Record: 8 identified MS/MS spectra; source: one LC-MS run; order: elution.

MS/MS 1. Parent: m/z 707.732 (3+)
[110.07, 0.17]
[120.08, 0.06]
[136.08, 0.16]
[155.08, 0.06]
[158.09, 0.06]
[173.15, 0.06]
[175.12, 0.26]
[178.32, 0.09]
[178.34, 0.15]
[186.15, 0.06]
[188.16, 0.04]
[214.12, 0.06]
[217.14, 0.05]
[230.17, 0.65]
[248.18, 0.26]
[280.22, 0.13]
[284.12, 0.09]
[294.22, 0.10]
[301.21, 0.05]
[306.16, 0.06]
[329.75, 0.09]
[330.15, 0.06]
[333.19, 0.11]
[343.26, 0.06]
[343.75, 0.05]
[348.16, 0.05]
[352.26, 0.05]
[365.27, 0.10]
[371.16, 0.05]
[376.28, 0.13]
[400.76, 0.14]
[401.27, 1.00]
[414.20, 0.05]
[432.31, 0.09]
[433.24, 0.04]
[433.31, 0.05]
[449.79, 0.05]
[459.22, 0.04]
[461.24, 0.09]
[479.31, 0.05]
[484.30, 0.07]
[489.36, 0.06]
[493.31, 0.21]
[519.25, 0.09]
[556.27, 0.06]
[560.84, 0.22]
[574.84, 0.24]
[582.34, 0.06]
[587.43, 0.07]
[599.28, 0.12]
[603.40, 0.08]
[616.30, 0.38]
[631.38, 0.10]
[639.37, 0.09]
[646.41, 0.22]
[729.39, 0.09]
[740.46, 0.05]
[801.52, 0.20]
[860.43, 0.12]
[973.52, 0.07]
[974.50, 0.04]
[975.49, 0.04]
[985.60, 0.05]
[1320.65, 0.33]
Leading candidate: (tmt)-K(tmt)VDPSYLMLPGESAR - 99%
Calculated monoisotopic mass: 2120.1706 Da
Explained intensity: 62%
Protein match: Titin (TTN, Q8WZ42)
Species: Homo sapiens
Ion assignments:
- 175.12: y1
- 333.19: y3
- 519.25: y5
- 616.30: y6
- 729.39: y7
- 860.43: y8
- 973.52: y9
- 1320.65: y12
- 587.43: b1
- 294.22: b1++
- 343.75: b2++
- 801.52: b3
- 401.27: b3++
- 449.79: b4++
- 985.60: b5
- 493.31: b5++
- 574.84: b6++
- 631.38: b7++
- 158.09: y1-NH3
- 599.28: y6-NH3
- 484.30: b5-H2O++
- 155.08: internal PG
- 284.12: internal PGE
- 330.15: internal PSY-H2O
- 348.16: internal PSY
- 371.16: internal PGES
- 461.24: internal PSYL
- 136.08: imm. Y
- 230.17: tag ion

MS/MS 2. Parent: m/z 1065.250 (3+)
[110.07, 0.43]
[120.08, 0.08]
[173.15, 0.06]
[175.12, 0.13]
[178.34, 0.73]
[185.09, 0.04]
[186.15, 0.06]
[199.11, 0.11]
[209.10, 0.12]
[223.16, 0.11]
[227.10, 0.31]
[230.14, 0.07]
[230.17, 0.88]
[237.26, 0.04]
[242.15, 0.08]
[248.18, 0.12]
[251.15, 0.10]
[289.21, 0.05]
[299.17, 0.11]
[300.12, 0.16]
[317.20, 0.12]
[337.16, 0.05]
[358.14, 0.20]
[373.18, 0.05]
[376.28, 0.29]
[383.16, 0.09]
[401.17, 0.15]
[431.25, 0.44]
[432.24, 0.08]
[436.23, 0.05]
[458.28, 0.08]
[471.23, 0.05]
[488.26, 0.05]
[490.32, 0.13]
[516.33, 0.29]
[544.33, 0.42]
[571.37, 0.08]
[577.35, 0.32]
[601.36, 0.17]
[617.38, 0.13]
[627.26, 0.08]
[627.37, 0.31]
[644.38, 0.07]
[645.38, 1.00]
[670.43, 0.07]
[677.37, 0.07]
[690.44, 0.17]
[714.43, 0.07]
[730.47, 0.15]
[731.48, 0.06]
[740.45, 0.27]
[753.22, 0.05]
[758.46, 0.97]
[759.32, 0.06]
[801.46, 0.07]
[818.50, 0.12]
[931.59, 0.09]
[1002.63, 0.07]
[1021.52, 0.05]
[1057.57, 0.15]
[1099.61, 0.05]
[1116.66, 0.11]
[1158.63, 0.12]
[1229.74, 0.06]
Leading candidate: (tmt)-SNITIPSDTPEMLQAHINALQISNK(tmt) - 99%
Calculated monoisotopic mass: 3192.7218 Da
Explained intensity: 78%
Protein match: Nebulin (NEB, P20929)
Species: Homo sapiens
Ion assignments:
- 376.28: y1
- 490.32: y2
- 577.35: y3
- 690.44: y4
- 818.50: y5
- 931.59: y6
- 1116.66: y8
- 1229.74: y9
- 317.20: b1
- 431.25: b2
- 544.33: b3
- 645.38: b4
- 758.46: b5
- 1057.57: b8
- 1158.63: b9
- 801.46: y5-NH3
- 627.37: b4-H2O
- 740.45: b5-H2O
- 289.21: a1
- 516.33: a3
- 617.38: a4
- 730.47: a5
- 185.09: internal PS
- 199.11: internal TP
- 209.10: internal AH
- 223.16: internal HI-CO
- 227.10: internal PE
- 242.15: internal LQ
- 251.15: internal HI
- 299.17: internal INA
- 300.12: internal PSD
- 337.16: internal QAH
- 358.14: internal PEM
- 401.17: internal PSDT
- 436.23: internal AHIN
- 471.23: internal PEML
- 627.26: internal PSDTPE
- 110.07: imm. H
- 230.17: tag ion

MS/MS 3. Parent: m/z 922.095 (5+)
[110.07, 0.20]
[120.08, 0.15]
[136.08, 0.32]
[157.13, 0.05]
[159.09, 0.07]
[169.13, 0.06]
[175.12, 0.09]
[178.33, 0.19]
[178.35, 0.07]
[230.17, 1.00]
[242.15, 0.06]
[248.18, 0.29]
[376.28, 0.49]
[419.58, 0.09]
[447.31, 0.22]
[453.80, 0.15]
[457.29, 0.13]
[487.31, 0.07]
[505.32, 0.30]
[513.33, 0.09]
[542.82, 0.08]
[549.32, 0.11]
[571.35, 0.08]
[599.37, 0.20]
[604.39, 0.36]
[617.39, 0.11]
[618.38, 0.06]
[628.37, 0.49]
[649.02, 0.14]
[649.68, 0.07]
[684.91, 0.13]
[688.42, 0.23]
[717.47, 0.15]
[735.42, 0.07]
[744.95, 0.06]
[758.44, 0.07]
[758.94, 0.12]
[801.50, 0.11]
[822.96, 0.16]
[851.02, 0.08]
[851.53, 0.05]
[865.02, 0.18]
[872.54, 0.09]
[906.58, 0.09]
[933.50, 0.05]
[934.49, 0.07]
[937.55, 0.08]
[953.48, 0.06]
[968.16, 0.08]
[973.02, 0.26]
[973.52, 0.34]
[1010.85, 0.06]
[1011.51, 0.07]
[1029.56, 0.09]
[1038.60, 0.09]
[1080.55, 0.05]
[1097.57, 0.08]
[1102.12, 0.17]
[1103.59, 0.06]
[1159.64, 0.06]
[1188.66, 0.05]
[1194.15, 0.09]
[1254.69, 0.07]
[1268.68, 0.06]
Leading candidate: (tmt)-YGVK(tmt)PHDIFEANDLFENTNHTQVQSTLLALASM(ox)AK(tmt) - 90%
Calculated monoisotopic mass: 4605.4146 Da
Explained intensity: 52%
Protein match: Calponin-1 (CNN1, P51911)
Species: Homo sapiens
Ion assignments:
- 376.28: y1
- 447.31: y2
- 906.58: b4
- 453.80: b4++
- 628.37: b7++
- 684.91: b8++
- 758.44: b9++
- 822.96: b10++
- 973.02: b13++
- 649.02: b13+++
- 1029.56: b14++
- 688.42: y5-CH4SO
- 801.50: y6-CH4SO
- 872.54: y7-CH4SO
- 110.07: imm. H
- 120.08: imm. F
- 136.08: imm. Y
- 230.17: tag ion
- 758.94: b9++ M+1
- 973.52: b13++ M+1

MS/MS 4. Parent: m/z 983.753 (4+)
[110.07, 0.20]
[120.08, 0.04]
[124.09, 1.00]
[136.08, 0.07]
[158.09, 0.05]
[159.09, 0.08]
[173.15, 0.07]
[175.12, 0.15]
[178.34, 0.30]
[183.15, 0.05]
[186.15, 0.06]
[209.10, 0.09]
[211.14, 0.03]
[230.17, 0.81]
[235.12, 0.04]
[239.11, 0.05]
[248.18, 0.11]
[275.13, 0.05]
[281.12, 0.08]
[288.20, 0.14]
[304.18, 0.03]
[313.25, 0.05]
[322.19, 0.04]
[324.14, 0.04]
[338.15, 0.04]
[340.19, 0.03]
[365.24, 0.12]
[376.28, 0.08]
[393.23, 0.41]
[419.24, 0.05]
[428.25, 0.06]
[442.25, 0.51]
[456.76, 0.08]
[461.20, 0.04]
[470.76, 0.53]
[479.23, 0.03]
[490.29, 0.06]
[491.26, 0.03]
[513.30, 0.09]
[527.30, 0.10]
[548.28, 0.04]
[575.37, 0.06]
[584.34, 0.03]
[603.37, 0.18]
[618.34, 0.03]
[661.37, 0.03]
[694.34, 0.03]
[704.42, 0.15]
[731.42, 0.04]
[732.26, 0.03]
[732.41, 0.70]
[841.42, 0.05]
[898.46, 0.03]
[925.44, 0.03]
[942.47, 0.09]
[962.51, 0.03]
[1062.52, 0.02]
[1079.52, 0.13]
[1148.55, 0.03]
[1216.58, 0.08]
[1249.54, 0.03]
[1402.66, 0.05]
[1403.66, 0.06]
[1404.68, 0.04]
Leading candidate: (tmt)-YPIEHGIITNWDDM(ox)EK(tmt)IWHHTFYNELR - 90%
Calculated monoisotopic mass: 3930.9558 Da
Explained intensity: 49%
Ion assignments:
- 175.12: y1
- 288.20: y2
- 694.34: y5
- 841.42: y6
- 942.47: y7
- 1079.52: y8
- 1216.58: y9
- 1402.66: y10
- 393.23: b1
- 490.29: b2
- 603.37: b3
- 732.41: b4
- 158.09: y1-NH3
- 925.44: y7-NH3
- 1062.52: y8-NH3
- 618.34: b9-H2O++
- 365.24: a1
- 575.37: a3
- 704.42: a4
- 340.19: internal PIE
- 461.20: internal WHH
- 110.07: imm. H
- 120.08: imm. F
- 136.08: imm. Y
- 159.09: imm. W
- 230.17: tag ion
- 1403.66: y10 M+1

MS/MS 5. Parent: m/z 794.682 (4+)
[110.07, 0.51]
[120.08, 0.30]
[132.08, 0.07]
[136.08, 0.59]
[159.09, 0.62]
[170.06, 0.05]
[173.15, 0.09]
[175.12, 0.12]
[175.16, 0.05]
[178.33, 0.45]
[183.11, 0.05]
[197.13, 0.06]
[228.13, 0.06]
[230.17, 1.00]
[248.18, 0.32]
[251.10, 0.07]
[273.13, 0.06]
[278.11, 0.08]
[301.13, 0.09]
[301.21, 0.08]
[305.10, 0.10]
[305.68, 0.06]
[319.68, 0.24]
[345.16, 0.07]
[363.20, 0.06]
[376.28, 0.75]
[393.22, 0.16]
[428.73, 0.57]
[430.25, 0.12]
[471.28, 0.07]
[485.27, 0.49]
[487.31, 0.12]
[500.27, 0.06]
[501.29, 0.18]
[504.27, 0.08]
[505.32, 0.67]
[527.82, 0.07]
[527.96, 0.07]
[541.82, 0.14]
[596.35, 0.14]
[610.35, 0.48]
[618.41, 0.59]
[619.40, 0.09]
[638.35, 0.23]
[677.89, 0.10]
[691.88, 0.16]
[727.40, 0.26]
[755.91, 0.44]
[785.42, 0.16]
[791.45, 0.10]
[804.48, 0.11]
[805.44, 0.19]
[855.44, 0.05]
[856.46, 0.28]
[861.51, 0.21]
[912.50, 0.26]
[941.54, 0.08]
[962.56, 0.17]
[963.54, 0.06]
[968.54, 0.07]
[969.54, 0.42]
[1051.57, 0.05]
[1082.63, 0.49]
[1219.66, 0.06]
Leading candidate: (tmt)-AEAHFALIHYAGVVDYNITGWLEK(tmt) - 99%
Calculated monoisotopic mass: 3174.6908 Da
Explained intensity: 81%
Protein match: Myosin-2 (MYH2, Q9UKX2)
Species: Homo sapiens
Ion assignments:
- 376.28: y1
- 505.32: y2
- 618.41: y3
- 861.51: y5
- 962.56: y6
- 301.21: b1
- 430.25: b2
- 501.29: b3
- 638.35: b4
- 319.68: b4++
- 785.42: b5
- 393.22: b5++
- 856.46: b6
- 428.73: b6++
- 969.54: b7
- 485.27: b7++
- 1082.63: b8
- 541.82: b8++
- 610.35: b9++
- 691.88: b10++
- 727.40: b11++
- 755.91: b12++
- 504.27: b12+++
- 805.44: b13++
- 912.50: b15++
- 487.31: y2-H2O
- 941.54: a7
- 228.13: internal NI
- 273.13: internal HY-CO
- 278.11: internal YN
- 301.13: internal HY
- 345.16: internal TGW
- 110.07: imm. H
- 120.08: imm. F
- 136.08: imm. Y
- 159.09: imm. W
- 230.17: tag ion

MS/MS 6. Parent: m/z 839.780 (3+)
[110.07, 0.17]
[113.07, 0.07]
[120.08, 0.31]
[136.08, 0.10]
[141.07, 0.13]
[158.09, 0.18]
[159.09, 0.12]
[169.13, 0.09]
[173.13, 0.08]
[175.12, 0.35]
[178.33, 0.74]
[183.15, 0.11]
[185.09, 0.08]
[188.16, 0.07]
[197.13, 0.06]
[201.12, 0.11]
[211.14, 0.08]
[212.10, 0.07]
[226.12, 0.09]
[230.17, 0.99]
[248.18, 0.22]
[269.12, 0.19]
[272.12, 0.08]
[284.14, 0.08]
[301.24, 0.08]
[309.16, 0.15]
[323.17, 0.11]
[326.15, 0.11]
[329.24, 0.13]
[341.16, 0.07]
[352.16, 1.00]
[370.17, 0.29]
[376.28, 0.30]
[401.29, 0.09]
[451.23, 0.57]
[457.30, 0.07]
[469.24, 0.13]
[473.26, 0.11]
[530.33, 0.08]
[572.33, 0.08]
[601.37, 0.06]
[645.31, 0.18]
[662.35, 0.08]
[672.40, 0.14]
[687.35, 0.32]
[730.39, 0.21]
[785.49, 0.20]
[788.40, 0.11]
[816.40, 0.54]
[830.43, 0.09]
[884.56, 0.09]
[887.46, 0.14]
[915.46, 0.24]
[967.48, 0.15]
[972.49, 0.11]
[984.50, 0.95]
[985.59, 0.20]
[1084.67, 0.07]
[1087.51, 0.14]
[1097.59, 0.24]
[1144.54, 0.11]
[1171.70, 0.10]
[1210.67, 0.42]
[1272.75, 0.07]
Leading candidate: (tmt)-VQDDEVGDGTTSVTVLAAELLR - 99%
Calculated monoisotopic mass: 2516.3173 Da
Explained intensity: 34%
Protein match: T-complex protein 1 subunit beta (CCT2, P78371)
Species: Homo sapiens
Ion assignments:
- 175.12: y1
- 401.29: y3
- 530.33: y4
- 601.37: y5
- 672.40: y6
- 785.49: y7
- 884.56: y8
- 1084.67: y10
- 1171.70: y11
- 1272.75: y12
- 329.24: b1
- 457.30: b2
- 572.33: b3
- 687.35: b4
- 816.40: b5
- 915.46: b6
- 972.49: b7
- 1087.51: b8
- 1144.54: b9
- 158.09: y1-NH3
- 301.24: a1
- 788.40: a5
- 272.12: internal VGD
- 230.17: tag ion

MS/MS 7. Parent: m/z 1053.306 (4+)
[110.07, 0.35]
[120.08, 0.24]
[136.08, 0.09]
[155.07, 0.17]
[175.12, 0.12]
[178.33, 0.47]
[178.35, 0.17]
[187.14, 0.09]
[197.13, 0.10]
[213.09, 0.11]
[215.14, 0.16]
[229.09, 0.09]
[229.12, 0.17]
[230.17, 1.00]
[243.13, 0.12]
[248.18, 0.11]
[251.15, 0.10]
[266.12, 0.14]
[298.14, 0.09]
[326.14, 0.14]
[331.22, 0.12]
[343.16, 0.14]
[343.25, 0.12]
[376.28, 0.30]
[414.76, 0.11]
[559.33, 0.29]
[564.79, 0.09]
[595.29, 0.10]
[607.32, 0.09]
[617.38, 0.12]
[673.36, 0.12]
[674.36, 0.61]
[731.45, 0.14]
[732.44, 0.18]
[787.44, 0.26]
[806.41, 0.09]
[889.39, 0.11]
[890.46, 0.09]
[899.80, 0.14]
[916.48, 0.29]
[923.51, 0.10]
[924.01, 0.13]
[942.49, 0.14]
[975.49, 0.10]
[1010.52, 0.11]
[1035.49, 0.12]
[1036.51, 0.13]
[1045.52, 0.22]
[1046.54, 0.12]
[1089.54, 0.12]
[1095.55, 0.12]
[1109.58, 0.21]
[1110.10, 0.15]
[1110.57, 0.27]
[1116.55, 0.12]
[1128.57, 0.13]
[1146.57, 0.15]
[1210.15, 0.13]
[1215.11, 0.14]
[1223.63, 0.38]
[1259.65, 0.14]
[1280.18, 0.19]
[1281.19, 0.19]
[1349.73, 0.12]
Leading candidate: (tmt)-TIDDLEETLASAK(tmt)EENVEIHQTLDQTLLELNNL - 90%
Calculated monoisotopic mass: 4209.1946 Da
Explained intensity: 45%
Ion assignments:
- 331.22: b1
- 559.33: b3
- 674.36: b4
- 787.44: b5
- 916.48: b6
- 1045.52: b7
- 1146.57: b8
- 1259.65: b9
- 923.51: b13++
- 1109.58: b16++
- 1223.63: b18++
- 1280.18: b19++
- 229.12: y2-NH3
- 343.16: y3-NH3
- 1128.57: b8-H2O
- 1215.11: b18-NH3++
- 110.07: imm. H
- 230.17: tag ion
- 924.01: b13++ M+1

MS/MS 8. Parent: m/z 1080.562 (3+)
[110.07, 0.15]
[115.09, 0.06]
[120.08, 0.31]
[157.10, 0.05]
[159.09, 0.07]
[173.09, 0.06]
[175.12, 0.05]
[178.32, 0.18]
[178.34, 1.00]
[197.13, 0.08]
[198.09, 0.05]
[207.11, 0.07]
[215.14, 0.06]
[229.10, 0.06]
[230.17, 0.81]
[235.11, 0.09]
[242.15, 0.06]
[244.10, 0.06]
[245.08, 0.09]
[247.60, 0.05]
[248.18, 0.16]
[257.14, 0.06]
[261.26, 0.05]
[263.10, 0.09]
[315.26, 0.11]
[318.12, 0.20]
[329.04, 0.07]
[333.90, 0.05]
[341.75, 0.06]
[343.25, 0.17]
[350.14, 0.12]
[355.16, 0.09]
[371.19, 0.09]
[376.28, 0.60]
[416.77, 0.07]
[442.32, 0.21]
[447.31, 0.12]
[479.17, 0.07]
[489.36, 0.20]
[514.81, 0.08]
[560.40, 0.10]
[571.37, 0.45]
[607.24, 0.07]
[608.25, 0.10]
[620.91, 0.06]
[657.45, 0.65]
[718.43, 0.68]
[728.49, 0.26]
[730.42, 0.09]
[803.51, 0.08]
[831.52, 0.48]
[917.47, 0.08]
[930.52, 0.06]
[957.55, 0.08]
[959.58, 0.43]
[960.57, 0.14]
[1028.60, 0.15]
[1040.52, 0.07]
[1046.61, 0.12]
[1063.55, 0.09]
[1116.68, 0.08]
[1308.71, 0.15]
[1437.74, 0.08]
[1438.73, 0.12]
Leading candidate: (tmt)-IVEFLQSFDEITAMTGDGVNDAPALK(tmt) - 90%
Calculated monoisotopic mass: 3238.6837 Da
Explained intensity: 64%
Protein match: Sarcoplasmic/endoplasmic reticulum calcium ATPase 2 (ATP2A2, P16615)
Species: Homo sapiens
Ion assignments:
- 376.28: y1
- 489.36: y2
- 560.40: y3
- 657.45: y4
- 728.49: y5
- 957.55: y7
- 343.25: b1
- 442.32: b2
- 571.37: b3
- 718.43: b4
- 831.52: b5
- 959.58: b6
- 1046.61: b7
- 1308.71: b9
- 1437.74: b10
- 1028.60: b7-H2O
- 315.26: a1
- 157.10: internal GV
- 173.09: internal TA
- 197.13: internal IT-H2O
- 207.11: internal SF-CO
- 215.14: internal IT
- 235.11: internal SF
- 242.15: internal LQ
- 245.08: internal DE
- 263.10: internal FD
- 350.14: internal SFD
- 355.16: internal DAPA
- 120.08: imm. F
- 230.17: tag ion

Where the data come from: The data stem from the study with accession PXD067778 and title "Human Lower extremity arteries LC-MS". This one is from Homo sapiens. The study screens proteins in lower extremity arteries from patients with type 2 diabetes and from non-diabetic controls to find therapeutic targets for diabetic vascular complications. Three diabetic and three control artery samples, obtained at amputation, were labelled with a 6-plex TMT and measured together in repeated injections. Recorded for this sample: material: lower extremity artery. Protease used: trypsin. Instrument used: TripleTOF 5600. Fragmentation used: HCD.